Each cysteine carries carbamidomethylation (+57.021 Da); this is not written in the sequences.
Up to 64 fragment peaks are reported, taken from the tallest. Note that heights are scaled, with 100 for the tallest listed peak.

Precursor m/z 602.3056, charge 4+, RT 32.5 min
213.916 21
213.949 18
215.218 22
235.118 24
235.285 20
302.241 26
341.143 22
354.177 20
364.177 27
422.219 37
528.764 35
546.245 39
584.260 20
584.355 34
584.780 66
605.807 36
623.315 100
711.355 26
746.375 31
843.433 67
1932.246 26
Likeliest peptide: K(+72.02)HHLQPENPGPGGAAPSLEQNR [very low]
Observed mass: 2405.193 Da
Peaks accounted for: int PEN 341.143 | int PGGAA 354.177 | y7++ 422.219 | b8++ 528.764 | b10++ 605.807 | b13++ 711.355 | y6 746.375 | y7 843.433

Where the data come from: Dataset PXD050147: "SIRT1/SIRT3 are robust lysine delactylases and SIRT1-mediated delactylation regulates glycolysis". Taxonomy: Homo sapiens. Conditions of this sample: strain: HepG2; material: cells; health: hepatoblastoma; genotype: SIRT1 knockout; extract: lysine lactylation peptide enrichment (pan anti-Kla). Digestion protease: trypsin. Spectra were recorded on Q Exactive HF using HCD fragmentation.